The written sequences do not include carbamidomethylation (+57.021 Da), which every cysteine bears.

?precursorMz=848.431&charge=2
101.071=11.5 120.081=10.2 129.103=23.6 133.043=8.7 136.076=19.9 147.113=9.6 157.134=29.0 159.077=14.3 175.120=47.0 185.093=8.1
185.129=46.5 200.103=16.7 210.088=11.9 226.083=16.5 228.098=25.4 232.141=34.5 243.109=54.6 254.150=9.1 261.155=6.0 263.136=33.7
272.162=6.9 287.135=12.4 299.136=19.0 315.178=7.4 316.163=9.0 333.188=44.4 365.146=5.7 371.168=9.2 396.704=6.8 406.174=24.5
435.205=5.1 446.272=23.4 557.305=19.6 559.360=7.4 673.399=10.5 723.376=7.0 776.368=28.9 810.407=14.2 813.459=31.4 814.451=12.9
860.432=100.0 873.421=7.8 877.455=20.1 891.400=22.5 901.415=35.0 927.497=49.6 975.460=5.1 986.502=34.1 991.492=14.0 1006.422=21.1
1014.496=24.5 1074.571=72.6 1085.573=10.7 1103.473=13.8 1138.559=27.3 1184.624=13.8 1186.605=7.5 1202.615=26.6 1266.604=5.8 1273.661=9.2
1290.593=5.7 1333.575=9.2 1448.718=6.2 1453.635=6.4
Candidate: IASSAQFNGM[+15.9949]NLLTGR
Reliability: 99%
PTMs: oxidation on M10
Formula: C71H118N22O24S
Theoretical neutral mass: 1694.8410 Da
Explained intensity: 51%
Backbone bonds with an ion: 12 of 15
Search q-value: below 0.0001
Protein match: Flagellin (flaB, A0A0B7GSK7)
Observed mass: 1694.847 Da
Assigned peaks:
101.07	Q immonium
120.08	F immonium
157.13	a2+
175.12	y1+
185.13	b2+
232.14	y2+
254.15	b3-H2O+
272.16	b3+
287.14	int(SAQ)
315.18	y3-H2O+
316.16	y3-NH3+
333.19	y3+
446.27	y4+
559.36	y5+
673.40	y6+
813.46	y8-CH4SO+
860.43	y8-NH3+
877.46	y8+
927.50	y9-CH4SO+
991.49	y9+
1006.42	b10-NH3+
1074.57	y10-CH4SO+
1138.56	y10+
1266.60	y11+
1273.66	y12-CH4SO+

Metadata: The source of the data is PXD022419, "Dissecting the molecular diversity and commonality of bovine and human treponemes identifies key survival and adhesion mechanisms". Sample details: material: cell pellet. Enzyme: trypsin. Which instrument? Q Exactive.